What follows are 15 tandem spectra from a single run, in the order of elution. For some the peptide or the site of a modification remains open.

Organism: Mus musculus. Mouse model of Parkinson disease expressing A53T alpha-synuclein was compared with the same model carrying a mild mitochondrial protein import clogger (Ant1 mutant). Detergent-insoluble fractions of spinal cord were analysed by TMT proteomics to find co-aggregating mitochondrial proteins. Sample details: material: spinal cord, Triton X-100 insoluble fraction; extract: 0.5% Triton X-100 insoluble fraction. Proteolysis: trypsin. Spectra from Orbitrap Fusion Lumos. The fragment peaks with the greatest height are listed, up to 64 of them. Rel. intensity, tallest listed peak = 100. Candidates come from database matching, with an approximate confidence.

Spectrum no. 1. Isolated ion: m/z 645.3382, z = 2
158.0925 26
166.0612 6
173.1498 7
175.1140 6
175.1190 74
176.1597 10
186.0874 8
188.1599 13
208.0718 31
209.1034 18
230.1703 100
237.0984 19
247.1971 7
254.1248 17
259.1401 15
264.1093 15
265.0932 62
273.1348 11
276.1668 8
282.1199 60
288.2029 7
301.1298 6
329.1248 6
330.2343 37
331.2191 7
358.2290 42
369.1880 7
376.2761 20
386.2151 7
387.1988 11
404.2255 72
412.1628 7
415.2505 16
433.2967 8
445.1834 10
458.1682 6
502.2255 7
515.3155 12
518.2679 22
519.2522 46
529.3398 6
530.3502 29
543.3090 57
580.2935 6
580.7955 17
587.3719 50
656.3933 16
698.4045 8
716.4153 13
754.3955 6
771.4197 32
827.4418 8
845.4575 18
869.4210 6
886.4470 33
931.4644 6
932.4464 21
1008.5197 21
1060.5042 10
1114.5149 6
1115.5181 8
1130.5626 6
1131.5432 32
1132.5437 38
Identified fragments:
| m/z | ion |
|---|---|
| 175.1190 | y1 |
| 276.1668 | y2 |
| 404.2255 | y3 |
| 519.2522 | y4 |
| 932.4464 | y8 |
| 358.2290 | b1 |
| 415.2505 | b2 |
| 543.3090 | b3 |
| 656.3933 | b4 |
| 771.4197 | b5 |
| 886.4470 | b6 |
| 158.0925 | y1-NH3 |
| 259.1401 | y2-NH3 |
| 386.2151 | y3-H2O |
| 387.1988 | y3-NH3 |
| 502.2255 | y4-NH3 |
| 754.3955 | b5-NH3 |
| 869.4210 | b6-NH3 |
| 330.2343 | a1 |
| 515.3155 | a3 |
| 186.0874 | internal-GQ |
| 230.1703 | whole tag |
Top candidate: (tmt)-QGQIDN(deam)QTR (99%)

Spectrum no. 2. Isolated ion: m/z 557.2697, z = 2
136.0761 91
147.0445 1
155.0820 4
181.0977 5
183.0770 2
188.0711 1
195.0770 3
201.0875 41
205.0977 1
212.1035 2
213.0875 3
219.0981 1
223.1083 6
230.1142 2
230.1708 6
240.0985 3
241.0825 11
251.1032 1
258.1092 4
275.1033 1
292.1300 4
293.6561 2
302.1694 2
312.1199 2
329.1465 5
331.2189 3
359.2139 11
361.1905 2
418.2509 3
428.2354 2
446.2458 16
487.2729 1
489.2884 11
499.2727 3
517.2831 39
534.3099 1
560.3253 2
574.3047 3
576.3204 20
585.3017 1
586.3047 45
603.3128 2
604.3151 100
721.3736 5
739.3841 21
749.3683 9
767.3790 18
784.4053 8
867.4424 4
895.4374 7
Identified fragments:
| m/z | ion |
|---|---|
| 219.0981 | y2 |
| 359.2139 | b1 |
| 446.2458 | b2 |
| 517.2831 | b3 |
| 604.3151 | b4 |
| 767.3790 | b5 |
| 895.4374 | b6 |
| 201.0875 | y2-H2O |
| 329.1465 | y3-H2O |
| 428.2354 | b2-H2O |
| 499.2727 | b3-H2O |
| 586.3047 | b4-H2O |
| 749.3683 | b5-H2O |
| 331.2189 | a1 |
| 418.2509 | a2 |
| 489.2884 | a3 |
| 576.3204 | a4 |
| 739.3841 | a5 |
| 867.4424 | a6 |
| 223.1083 | internal-SY-CO |
| 230.1142 | internal-QE-CO |
| 240.0985 | internal-QE-H2O |
| 251.1032 | internal-SY |
| 258.1092 | internal-QE |
| 292.1300 | internal-YQ |
| 136.0761 | imm. Y |
| 230.1708 | whole tag |
Top candidate: (tmt)-ESASYQEA (99%)

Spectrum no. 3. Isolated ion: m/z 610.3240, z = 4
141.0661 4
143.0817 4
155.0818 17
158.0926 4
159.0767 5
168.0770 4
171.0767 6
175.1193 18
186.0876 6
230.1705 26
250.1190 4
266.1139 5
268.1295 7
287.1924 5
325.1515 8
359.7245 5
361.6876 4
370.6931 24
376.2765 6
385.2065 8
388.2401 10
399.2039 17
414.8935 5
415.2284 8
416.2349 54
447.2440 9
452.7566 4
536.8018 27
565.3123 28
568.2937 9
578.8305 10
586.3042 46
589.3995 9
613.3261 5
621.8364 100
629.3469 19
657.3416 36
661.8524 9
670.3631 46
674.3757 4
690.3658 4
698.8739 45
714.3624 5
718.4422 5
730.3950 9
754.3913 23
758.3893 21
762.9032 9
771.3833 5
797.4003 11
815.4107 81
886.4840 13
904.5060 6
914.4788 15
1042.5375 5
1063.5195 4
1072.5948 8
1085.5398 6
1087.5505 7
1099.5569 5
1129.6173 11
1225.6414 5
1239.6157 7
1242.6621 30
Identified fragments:
| m/z | ion |
|---|---|
| 175.1193 | y1 |
| 589.3995 | y3 |
| 718.4422 | y4 |
| 359.7245 | y4++ |
| 904.5060 | y6 |
| 452.7566 | y6++ |
| 1072.5948 | y8 |
| 536.8018 | y8++ |
| 1129.6173 | y9 |
| 565.3123 | y9++ |
| 1242.6621 | y10 |
| 621.8364 | y10++ |
| 414.8935 | y10+++ |
| 670.3631 | y11++ |
| 447.2440 | y11+++ |
| 698.8739 | y12++ |
| 762.9032 | y13++ |
| 287.1924 | b1 |
| 416.2349 | b2 |
| 586.3042 | b4 |
| 657.3416 | b5 |
| 758.3893 | b6 |
| 815.4107 | b7 |
| 914.4788 | b8 |
| 1042.5375 | b9 |
| 1099.5569 | b10 |
| 158.0926 | y1-NH3 |
| 1225.6414 | y10-NH3 |
| 613.3261 | y10-NH3++ |
| 661.8524 | y11-NH3++ |
| 690.3658 | y12-NH3++ |
| 754.3913 | y13-NH3++ |
| 568.2937 | b4-H2O |
| 797.4003 | b7-H2O |
| 388.2401 | a2 |
| 629.3469 | a5 |
| 730.3950 | a6 |
| 886.4840 | a8 |
| 141.0661 | internal-TG-H2O |
| 143.0817 | internal-P(ox)G-CO |
| 155.0818 | internal-GP |
| 159.0767 | internal-TG |
| 171.0767 | internal-P(ox)G |
| 186.0876 | internal-QG |
| 268.1295 | internal-GPP(ox) |
| 325.1515 | internal-GPP(ox)G |
| 230.1705 | whole tag |
Top candidate: (tmt)-GEP(ox)GATGVQGPP(ox)GPAGEEGK(tmt)R (75%) or anything else (25%)

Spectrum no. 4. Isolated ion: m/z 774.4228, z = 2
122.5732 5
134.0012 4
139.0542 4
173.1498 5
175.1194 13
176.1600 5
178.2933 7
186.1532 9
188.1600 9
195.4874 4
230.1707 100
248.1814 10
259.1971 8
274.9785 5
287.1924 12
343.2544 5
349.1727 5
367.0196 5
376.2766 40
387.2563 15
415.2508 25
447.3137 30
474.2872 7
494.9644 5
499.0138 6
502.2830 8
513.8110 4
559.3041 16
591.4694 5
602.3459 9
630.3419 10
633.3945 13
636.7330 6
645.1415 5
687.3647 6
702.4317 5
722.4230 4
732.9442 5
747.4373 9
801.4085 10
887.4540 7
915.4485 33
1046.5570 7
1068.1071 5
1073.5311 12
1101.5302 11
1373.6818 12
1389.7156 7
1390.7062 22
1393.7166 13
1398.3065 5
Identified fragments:
| m/z | ion |
|---|---|
| 376.2766 | y1 |
| 447.3137 | y2 |
| 633.3945 | y3 |
| 747.4373 | y4 |
| 1046.5570 | y8 |
| 287.1924 | b1 |
| 415.2508 | b2 |
| 502.2830 | b3 |
| 559.3041 | b4 |
| 630.3419 | b5 |
| 687.3647 | b6 |
| 801.4085 | b7 |
| 915.4485 | b8 |
| 1101.5302 | b9 |
| 259.1971 | a1 |
| 387.2563 | a2 |
| 474.2872 | a3 |
| 602.3459 | a5 |
| 887.4540 | a8 |
| 1073.5311 | a9 |
| 230.1707 | whole tag |
Top candidate: (tmt)-GQSGAGNNWAK(tmt) (99%)

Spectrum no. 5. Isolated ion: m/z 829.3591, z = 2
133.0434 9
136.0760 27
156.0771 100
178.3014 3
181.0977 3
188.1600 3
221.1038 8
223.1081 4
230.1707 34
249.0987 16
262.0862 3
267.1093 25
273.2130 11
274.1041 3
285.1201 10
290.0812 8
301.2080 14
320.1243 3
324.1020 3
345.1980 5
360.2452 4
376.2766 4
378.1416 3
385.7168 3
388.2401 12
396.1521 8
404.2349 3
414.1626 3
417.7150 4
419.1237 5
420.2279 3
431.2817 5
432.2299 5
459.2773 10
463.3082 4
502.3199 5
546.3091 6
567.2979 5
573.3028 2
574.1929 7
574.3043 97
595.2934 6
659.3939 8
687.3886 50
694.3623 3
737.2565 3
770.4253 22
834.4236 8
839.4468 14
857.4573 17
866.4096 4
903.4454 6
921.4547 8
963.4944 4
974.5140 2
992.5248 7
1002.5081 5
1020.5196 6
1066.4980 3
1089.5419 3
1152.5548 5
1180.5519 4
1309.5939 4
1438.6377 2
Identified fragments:
| m/z | ion |
|---|---|
| 156.0771 | y1 |
| 285.1201 | y2 |
| 414.1626 | y3 |
| 574.1929 | y4 |
| 737.2565 | y5 |
| 301.2080 | b1 |
| 388.2401 | b2 |
| 459.2773 | b3 |
| 574.3043 | b4 |
| 687.3886 | b5 |
| 834.4236 | b6 |
| 921.4547 | b7 |
| 267.1093 | y2-H2O |
| 396.1521 | y3-H2O |
| 770.4253 | b6-CH4SO |
| 857.4573 | b7-CH4SO |
| 903.4454 | b7-H2O |
| 1020.5196 | b8-CH4SO |
| 1180.5519 | b9-CH4SO |
| 1309.5939 | b10-CH4SO |
| 1438.6377 | b11-CH4SO |
| 273.2130 | a1 |
| 360.2452 | a2 |
| 431.2817 | a3 |
| 546.3091 | a4 |
| 659.3939 | a5 |
| 262.0862 | internal-C(cam)E-CO |
| 274.1041 | internal-SAD |
| 290.0812 | internal-C(cam)E |
| 324.1020 | internal-YC(cam) |
| 419.1237 | internal-C(cam)EE |
| 133.0434 | imm. C(cam) |
| 136.0760 | imm. Y |
| 230.1707 | whole tag |
Top candidate: (tmt)-ASADLM(ox)SYC(cam)EEH (99%)

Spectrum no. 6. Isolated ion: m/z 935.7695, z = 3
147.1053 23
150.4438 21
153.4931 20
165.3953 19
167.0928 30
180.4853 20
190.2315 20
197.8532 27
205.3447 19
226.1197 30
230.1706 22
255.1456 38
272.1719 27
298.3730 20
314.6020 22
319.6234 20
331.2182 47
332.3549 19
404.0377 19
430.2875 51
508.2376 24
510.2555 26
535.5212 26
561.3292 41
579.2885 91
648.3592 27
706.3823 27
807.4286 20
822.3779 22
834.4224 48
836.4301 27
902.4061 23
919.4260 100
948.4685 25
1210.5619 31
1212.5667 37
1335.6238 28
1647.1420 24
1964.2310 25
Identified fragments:
| m/z | ion |
|---|---|
| 272.1719 | y2 |
| 579.2885 | y5 |
| 822.3779 | y7 |
| 919.4260 | y8 |
| 1210.5619 | y11 |
| 331.2182 | b1 |
| 430.2875 | b2 |
| 561.3292 | b3 |
| 648.3592 | b4 |
| 834.4224 | b6 |
| 948.4685 | b7 |
| 255.1456 | y2-NH3 |
| 902.4061 | y8-NH3 |
| 226.1197 | internal-PQ |
| 230.1706 | whole tag |
Top candidate: (tmt)-TVMSGENADEASTAPGHPQDGSYPR as its M+2 isotope (90%)

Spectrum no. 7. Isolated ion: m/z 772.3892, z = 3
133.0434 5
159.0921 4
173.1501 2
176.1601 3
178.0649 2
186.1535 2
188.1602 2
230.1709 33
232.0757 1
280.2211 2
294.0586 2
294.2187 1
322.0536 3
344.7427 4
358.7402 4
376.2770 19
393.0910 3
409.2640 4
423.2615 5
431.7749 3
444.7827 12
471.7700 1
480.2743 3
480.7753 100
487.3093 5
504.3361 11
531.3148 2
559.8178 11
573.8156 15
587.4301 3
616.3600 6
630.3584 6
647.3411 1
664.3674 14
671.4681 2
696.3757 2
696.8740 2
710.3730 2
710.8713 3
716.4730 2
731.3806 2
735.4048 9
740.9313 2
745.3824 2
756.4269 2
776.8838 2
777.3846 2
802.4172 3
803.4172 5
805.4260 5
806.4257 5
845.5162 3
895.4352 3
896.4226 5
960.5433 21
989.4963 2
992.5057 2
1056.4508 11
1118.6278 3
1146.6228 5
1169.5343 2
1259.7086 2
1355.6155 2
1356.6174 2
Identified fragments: none
Top candidate: none found

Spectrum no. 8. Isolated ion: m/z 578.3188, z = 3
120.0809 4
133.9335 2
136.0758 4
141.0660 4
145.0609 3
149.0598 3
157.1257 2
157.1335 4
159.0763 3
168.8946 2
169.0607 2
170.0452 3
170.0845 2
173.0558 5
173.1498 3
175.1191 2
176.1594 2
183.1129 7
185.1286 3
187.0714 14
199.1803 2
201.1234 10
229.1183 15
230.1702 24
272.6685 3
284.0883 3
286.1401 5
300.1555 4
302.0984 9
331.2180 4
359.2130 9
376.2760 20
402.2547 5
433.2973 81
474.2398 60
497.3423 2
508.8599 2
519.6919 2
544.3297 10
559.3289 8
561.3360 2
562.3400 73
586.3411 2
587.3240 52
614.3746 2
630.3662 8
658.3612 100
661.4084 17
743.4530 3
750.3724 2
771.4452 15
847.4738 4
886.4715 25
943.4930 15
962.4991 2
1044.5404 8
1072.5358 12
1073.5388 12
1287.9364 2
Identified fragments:
| m/z | ion |
|---|---|
| 376.2760 | y1 |
| 433.2973 | y2 |
| 562.3400 | y3 |
| 661.4084 | y4 |
| 847.4738 | y6 |
| 962.4991 | y7 |
| 359.2130 | b1 |
| 474.2398 | b2 |
| 587.3240 | b3 |
| 658.3612 | b4 |
| 771.4452 | b5 |
| 886.4715 | b6 |
| 943.4930 | b7 |
| 1072.5358 | b8 |
| 544.3297 | y3-H2O |
| 272.6685 | y3-H2O++ |
| 331.2180 | a1 |
| 559.3289 | a3 |
| 630.3662 | a4 |
| 743.4530 | a5 |
| 1044.5404 | a8 |
| 145.0609 | internal-N(deam)G-CO |
| 157.1335 | internal-IA-CO |
| 159.0763 | internal-GE-CO |
| 169.0607 | internal-GE-H2O |
| 173.0558 | internal-N(deam)G |
| 185.1286 | internal-IA |
| 187.0714 | internal-GE |
| 201.1234 | internal-DI-CO |
| 229.1183 | internal-DI |
| 284.0883 | internal-N(deam)GE-H2O |
| 286.1401 | internal-IN(deam)G |
| 300.1555 | internal-DIA |
| 302.0984 | internal-N(deam)GE |
| 230.1702 | whole tag |
| 1073.5388 | b8 isotope |
Top candidate: (tmt)-EDIAIN(deam)GEVEGK(tmt) (99%)

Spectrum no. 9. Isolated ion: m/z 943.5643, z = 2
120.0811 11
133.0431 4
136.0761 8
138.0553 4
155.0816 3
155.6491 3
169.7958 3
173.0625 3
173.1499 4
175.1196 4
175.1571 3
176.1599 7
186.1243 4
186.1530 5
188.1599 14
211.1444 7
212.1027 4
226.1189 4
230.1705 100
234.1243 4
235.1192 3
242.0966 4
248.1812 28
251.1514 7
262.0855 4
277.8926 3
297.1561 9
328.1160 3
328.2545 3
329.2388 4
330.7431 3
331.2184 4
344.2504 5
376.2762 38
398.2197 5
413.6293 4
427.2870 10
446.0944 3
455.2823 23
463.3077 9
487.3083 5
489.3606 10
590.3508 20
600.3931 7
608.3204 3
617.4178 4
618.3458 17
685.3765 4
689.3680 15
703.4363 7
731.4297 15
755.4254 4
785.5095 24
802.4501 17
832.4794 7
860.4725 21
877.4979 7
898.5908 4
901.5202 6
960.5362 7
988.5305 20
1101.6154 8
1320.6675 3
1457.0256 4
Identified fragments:
| m/z | ion |
|---|---|
| 376.2762 | y1 |
| 489.3606 | y2 |
| 617.4178 | y3 |
| 785.5095 | y5 |
| 898.5908 | y6 |
| 455.2823 | b2 |
| 618.3458 | b3 |
| 731.4297 | b4 |
| 860.4725 | b5 |
| 988.5305 | b6 |
| 1101.6154 | b7 |
| 600.3931 | y3-NH3 |
| 427.2870 | a2 |
| 590.3508 | a3 |
| 703.4363 | a4 |
| 832.4794 | a5 |
| 960.5362 | a6 |
| 297.1561 | internal-PAQ |
| 136.0761 | imm. Y |
| 230.1705 | whole tag |
Top candidate: (tmt)-PQYLEQLPAQLK(tmt) (99%)

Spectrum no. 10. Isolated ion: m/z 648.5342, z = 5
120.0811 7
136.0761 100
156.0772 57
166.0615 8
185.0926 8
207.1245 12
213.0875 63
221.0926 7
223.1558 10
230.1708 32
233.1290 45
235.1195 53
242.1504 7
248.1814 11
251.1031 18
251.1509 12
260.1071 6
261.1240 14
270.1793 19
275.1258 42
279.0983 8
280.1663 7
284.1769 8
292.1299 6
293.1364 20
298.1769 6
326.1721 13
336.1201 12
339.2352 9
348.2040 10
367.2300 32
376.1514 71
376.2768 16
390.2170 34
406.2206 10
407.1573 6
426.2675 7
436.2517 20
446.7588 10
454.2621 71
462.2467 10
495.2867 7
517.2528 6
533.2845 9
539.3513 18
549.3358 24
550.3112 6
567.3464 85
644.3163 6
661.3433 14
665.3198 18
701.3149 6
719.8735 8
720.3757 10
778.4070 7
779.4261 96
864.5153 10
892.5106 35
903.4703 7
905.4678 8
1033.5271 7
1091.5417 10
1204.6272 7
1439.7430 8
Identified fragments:
| m/z | ion |
|---|---|
| 156.0772 | y1 |
| 293.1364 | y2 |
| 406.2206 | y3 |
| 136.0761 | y3+++ |
| 665.3198 | y5 |
| 778.4070 | y6 |
| 1091.5417 | y9 |
| 1204.6272 | y10 |
| 719.8735 | y12++ |
| 367.2300 | b1 |
| 454.2621 | b2 |
| 567.3464 | b3 |
| 284.1769 | b3++ |
| 779.4261 | b5 |
| 390.2170 | b5++ |
| 892.5106 | b6 |
| 446.7588 | b6++ |
| 495.2867 | b7++ |
| 275.1258 | y2-H2O |
| 517.2528 | y4-NH3 |
| 436.2517 | b2-H2O |
| 549.3358 | b3-H2O |
| 339.2352 | a1 |
| 426.2675 | a2 |
| 539.3513 | a3 |
| 864.5153 | a6 |
| 185.0926 | internal-PD-CO |
| 207.1245 | internal-PH-CO |
| 213.0875 | internal-PD |
| 221.0926 | internal-YG |
| 223.1558 | internal-HI-CO |
| 233.1290 | internal-PY-CO |
| 235.1195 | internal-PH |
| 242.1504 | internal-QI |
| 251.1031 | internal-YD-CO |
| 251.1509 | internal-HI |
| 260.1071 | internal-MQ |
| 261.1240 | internal-PY |
| 279.0983 | internal-YD |
| 280.1663 | internal-SLP-H2O |
| 292.1299 | internal-YGA |
| 298.1769 | internal-SLP |
| 326.1721 | internal-LPD |
| 336.1201 | internal-DYG |
| 348.2040 | internal-PHI |
| 376.1514 | internal-PYD |
| 407.1573 | internal-DYGA |
| 462.2467 | internal-PHIN |
| 533.2845 | internal-PHINA |
| 661.3433 | internal-PHINAQ |
| 701.3149 | internal-PDLPYD |
| 230.1708 | whole tag |
| 720.3757 | y12++ isotope |
Top candidate: (tmt)-HSLPDLPYDYGALEPHINAQIMQLHH (99%)

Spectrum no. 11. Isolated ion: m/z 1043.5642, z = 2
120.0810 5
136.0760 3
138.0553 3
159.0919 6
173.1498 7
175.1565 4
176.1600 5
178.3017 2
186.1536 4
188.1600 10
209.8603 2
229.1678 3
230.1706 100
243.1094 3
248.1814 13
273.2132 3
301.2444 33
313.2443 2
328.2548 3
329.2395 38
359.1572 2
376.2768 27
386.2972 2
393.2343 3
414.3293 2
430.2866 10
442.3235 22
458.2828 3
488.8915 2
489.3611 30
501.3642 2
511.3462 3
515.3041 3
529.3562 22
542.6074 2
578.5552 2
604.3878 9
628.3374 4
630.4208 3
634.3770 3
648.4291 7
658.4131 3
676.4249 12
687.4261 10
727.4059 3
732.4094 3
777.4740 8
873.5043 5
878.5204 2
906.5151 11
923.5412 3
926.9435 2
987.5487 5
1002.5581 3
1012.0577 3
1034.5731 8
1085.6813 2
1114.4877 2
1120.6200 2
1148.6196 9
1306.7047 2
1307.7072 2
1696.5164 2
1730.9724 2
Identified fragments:
| m/z | ion |
|---|---|
| 376.2768 | y1 |
| 489.3611 | y2 |
| 604.3878 | y3 |
| 329.2395 | b1 |
| 442.3235 | b2 |
| 529.3562 | b3 |
| 676.4249 | b4 |
| 777.4740 | b5 |
| 906.5151 | b6 |
| 1034.5731 | b7 |
| 1148.6196 | b8 |
| 687.4261 | y4-CH4SO |
| 873.5043 | y5-CH4SO |
| 987.5487 | y6-CH4SO |
| 511.3462 | b3-H2O |
| 658.4131 | b4-H2O |
| 301.2444 | a1 |
| 414.3293 | a2 |
| 501.3642 | a3 |
| 648.4291 | a4 |
| 878.5204 | a6 |
| 1120.6200 | a8 |
| 243.1094 | internal-QN |
| 359.1572 | internal-TEQ |
| 120.0810 | imm. F |
| 159.0919 | imm. W |
| 230.1706 | whole tag |
Top candidate: (tmt)-VLSFTEQNWM(ox)DLK(tmt) as its M+1 isotope (85%) or (tmt)-VLSFTEQNW(ox)MDLK(tmt) as its M+1 isotope (10%)
Too few site-determining ions to place the modification firmly.

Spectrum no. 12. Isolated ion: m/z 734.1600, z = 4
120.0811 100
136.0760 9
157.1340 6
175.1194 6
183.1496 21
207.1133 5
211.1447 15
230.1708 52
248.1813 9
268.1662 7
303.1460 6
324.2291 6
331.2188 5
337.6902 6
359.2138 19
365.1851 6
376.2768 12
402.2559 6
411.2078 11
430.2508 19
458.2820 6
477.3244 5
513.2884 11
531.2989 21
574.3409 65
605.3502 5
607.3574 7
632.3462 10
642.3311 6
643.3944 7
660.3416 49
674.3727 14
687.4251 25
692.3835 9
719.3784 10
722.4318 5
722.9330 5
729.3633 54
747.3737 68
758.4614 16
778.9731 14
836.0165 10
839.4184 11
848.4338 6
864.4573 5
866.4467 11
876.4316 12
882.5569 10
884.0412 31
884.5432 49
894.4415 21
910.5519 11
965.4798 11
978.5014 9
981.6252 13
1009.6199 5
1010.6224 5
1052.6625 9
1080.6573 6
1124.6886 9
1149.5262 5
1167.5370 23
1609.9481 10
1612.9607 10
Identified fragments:
| m/z | ion |
|---|---|
| 376.2768 | y1 |
| 477.3244 | y2 |
| 574.3409 | y3 |
| 687.4251 | y4 |
| 758.4614 | y5 |
| 1124.6886 | y9 |
| 722.4318 | y11++ |
| 778.9731 | y12++ |
| 884.0412 | y14++ |
| 359.2138 | b1 |
| 430.2508 | b2 |
| 531.2989 | b3 |
| 660.3416 | b4 |
| 747.3737 | b5 |
| 894.4415 | b6 |
| 965.4798 | b7 |
| 1167.5370 | b9 |
| 910.5519 | y7-H2O |
| 1009.6199 | y8-H2O |
| 513.2884 | b3-H2O |
| 642.3311 | b4-H2O |
| 729.3633 | b5-H2O |
| 876.4316 | b6-H2O |
| 1149.5262 | b9-H2O |
| 331.2188 | a1 |
| 402.2559 | a2 |
| 632.3462 | a4 |
| 719.3784 | a5 |
| 866.4467 | a6 |
| 183.1496 | internal-PI-CO |
| 211.1447 | internal-PI |
| 268.1662 | internal-PVA |
| 324.2291 | internal-PIL |
| 643.3944 | internal-PILYR |
| 120.0811 | imm. F |
| 136.0760 | imm. Y |
| 230.1708 | whole tag |
| 722.9330 | y11++ isotope |
| 884.5432 | y14++ isotope |
| 1010.6224 | y8-H2O isotope |
Top candidate: (tmt)-EATESFASDPILYRPVAVALD(-h2o)TK(tmt) (85%) or anything else (15%)

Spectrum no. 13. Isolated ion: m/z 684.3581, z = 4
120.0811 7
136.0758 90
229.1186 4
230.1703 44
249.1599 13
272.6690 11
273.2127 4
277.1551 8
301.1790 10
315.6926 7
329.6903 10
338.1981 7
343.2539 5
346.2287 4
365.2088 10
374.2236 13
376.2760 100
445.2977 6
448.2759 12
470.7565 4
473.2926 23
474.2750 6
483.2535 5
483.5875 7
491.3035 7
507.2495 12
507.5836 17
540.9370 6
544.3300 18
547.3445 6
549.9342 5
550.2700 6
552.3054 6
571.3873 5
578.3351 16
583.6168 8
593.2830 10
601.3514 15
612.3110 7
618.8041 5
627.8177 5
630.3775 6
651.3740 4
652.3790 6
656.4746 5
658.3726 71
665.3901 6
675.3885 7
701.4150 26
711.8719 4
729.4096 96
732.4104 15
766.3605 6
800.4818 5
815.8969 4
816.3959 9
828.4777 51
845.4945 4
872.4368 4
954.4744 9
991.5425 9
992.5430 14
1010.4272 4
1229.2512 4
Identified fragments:
| m/z | ion |
|---|---|
| 376.2760 | y1 |
| 491.3035 | y2 |
| 578.3351 | y3 |
| 675.3885 | y4 |
| 338.1981 | y4++ |
| 732.4104 | y5 |
| 845.4945 | y6 |
| 766.3605 | y11++ |
| 815.8969 | y12++ |
| 872.4368 | y13++ |
| 374.2236 | b2 |
| 473.2926 | b3 |
| 544.3300 | b4 |
| 601.3514 | b5 |
| 658.3726 | b6 |
| 729.4096 | b7 |
| 828.4777 | b8 |
| 991.5425 | b9 |
| 474.2750 | y2-NH3 |
| 346.2287 | a2 |
| 445.2977 | a3 |
| 630.3775 | a6 |
| 701.4150 | a7 |
| 800.4818 | a8 |
| 249.1599 | internal-YL-CO |
| 277.1551 | internal-YL |
| 136.0758 | imm. Y |
| 230.1703 | whole tag |
Top candidate: (tmt)-GSVAGGAVYLVYDQELLGPSDK(tmt) plus a calcium ion in place of two protons (+37.947 Da), site not determined (90%)

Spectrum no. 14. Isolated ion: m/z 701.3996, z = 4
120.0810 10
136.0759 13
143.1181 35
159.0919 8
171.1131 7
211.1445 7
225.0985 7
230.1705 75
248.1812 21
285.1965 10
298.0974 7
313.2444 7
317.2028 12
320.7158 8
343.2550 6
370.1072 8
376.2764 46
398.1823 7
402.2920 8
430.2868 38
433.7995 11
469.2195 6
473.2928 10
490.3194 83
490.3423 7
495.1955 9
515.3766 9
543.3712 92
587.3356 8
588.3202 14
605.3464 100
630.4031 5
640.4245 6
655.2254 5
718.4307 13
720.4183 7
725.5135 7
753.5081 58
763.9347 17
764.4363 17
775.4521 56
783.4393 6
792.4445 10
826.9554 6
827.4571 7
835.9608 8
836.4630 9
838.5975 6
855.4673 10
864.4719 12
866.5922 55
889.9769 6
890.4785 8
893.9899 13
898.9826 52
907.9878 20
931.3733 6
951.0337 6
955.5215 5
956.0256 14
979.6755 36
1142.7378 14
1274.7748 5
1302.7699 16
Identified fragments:
| m/z | ion |
|---|---|
| 376.2764 | y1 |
| 490.3194 | y2 |
| 605.3464 | y3 |
| 718.4307 | y4 |
| 775.4521 | y5 |
| 317.2028 | b1 |
| 430.2868 | b2 |
| 543.3712 | b3 |
| 640.4245 | b4 |
| 753.5081 | b5 |
| 866.5922 | b6 |
| 979.6755 | b7 |
| 1142.7378 | b8 |
| 1302.7699 | b9 |
| 720.4183 | b10++ |
| 763.9347 | b11++ |
| 792.4445 | b12++ |
| 835.9608 | b13++ |
| 864.4719 | b14++ |
| 907.9878 | b15++ |
| 473.2928 | y2-NH3 |
| 587.3356 | y3-H2O |
| 588.3202 | y3-NH3 |
| 783.4393 | b12-H2O++ |
| 826.9554 | b13-H2O++ |
| 855.4673 | b14-H2O++ |
| 898.9826 | b15-H2O++ |
| 955.5215 | b16-H2O++ |
| 402.2920 | a2 |
| 515.3766 | a3 |
| 725.5135 | a5 |
| 838.5975 | a6 |
| 1274.7748 | a9 |
| 143.1181 | internal-GI-CO |
| 171.1131 | internal-GI |
| 211.1445 | internal-LP |
| 225.0985 | internal-HS |
| 298.0974 | internal-C(cam)H |
| 136.0759 | imm. Y |
| 230.1705 | whole tag |
| 764.4363 | b11++ isotope |
| 827.4571 | b13-H2O++ isotope |
| 836.4630 | b13++ isotope |
| 956.0256 | b16-H2O++ isotope |
Top candidate: (tmt)-SLLPLILYC(cam)HSGSGSLVGIDNK(tmt) as its M+1 isotope (99%)

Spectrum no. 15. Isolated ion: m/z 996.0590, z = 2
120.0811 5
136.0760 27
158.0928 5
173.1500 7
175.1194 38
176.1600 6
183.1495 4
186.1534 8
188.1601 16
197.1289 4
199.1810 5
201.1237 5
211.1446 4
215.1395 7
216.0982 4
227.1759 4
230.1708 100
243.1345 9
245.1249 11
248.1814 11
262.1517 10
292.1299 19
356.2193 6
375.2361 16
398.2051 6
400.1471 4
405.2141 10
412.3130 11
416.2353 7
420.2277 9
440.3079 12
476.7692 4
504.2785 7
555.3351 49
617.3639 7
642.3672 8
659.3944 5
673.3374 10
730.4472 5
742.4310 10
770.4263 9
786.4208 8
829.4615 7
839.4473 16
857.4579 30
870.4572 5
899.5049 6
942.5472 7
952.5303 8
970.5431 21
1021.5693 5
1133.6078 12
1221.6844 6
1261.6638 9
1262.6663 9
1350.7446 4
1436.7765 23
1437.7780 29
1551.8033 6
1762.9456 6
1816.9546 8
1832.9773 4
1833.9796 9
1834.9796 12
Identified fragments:
| m/z | ion |
|---|---|
| 175.1194 | y1 |
| 262.1517 | y2 |
| 375.2361 | y3 |
| 504.2785 | y4 |
| 617.3639 | y5 |
| 730.4472 | y6 |
| 1021.5693 | y8 |
| 1221.6844 | y10 |
| 1436.7765 | y12 |
| 1551.8033 | y13 |
| 440.3079 | b2 |
| 555.3351 | b3 |
| 642.3672 | b4 |
| 770.4263 | b5 |
| 857.4579 | b6 |
| 970.5431 | b7 |
| 1133.6078 | b8 |
| 1261.6638 | b9 |
| 158.0928 | y1-NH3 |
| 245.1249 | y2-NH3 |
| 839.4473 | b6-H2O |
| 952.5303 | b7-H2O |
| 412.3130 | a2 |
| 742.4310 | a5 |
| 829.4615 | a6 |
| 942.5472 | a7 |
| 199.1810 | internal-LI-CO |
| 201.1237 | internal-SI |
| 215.1395 | internal-IE-CO |
| 216.0982 | internal-SQ |
| 227.1759 | internal-LI |
| 243.1345 | internal-IE |
| 292.1299 | internal-YQ |
| 356.2193 | internal-LIE |
| 405.2141 | internal-IYQ |
| 136.0760 | imm. Y |
| 230.1708 | whole tag |
| 1262.6663 | b9 isotope |
| 1437.7780 | y12 isotope |
Top candidate: (tmt)-PLDSQSIYQLIEISR (99%)